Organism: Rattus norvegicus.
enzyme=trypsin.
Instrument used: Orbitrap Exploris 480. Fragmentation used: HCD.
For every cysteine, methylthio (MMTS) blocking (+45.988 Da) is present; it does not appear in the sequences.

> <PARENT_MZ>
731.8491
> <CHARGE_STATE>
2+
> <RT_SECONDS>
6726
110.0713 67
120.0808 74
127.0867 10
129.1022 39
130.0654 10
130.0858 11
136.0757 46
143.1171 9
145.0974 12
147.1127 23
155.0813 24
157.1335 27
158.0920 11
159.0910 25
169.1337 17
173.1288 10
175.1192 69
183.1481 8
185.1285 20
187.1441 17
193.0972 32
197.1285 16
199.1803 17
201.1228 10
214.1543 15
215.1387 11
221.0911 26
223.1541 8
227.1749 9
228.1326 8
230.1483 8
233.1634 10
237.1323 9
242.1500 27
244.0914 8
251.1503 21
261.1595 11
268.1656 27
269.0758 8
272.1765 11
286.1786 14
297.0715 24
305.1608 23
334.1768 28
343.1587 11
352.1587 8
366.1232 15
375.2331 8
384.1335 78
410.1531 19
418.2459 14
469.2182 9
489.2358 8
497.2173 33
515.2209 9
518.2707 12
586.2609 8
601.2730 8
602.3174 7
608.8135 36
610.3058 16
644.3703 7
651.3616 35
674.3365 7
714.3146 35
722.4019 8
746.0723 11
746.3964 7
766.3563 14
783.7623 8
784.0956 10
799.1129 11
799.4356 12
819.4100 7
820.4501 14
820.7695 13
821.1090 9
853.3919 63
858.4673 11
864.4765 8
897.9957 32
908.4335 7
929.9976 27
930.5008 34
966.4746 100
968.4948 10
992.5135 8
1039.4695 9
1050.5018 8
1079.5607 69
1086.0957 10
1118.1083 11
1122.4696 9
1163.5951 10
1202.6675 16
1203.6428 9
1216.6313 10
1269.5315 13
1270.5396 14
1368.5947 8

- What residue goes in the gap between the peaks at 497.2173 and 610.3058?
  Here the gap is 113.0885, a match for leucine or isoleucine (L/I) with its residue mass of 113.0841.

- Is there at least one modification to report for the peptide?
  No.

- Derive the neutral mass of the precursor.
  By the relation M = (m/z − 1.00728) × 2, M is 1461.684 Da.

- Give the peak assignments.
  175.1192 (y1) | 375.2331 (y3) | 766.3563 (y6) | 853.3919 (y7) | 966.4746 (y8) | 1079.5607 (y9) | 1216.6313 (y10) | 608.8135 (y10 2+) | 674.3365 (y11 2+) | 384.1335 (b3) | 497.2173 (b4) | 610.3058 (b5) | 158.0920 (y1-NH3) | 366.1232 (b3-H2O) | 110.0713 (imm. H)

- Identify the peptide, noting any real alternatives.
  DMHLLSCLESLR
Assignment confidence: 0.99

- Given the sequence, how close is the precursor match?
  By calculation the m/z is 731.8462, which means an error of +4.0 ppm.

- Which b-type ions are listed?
  b3, b4 and b5.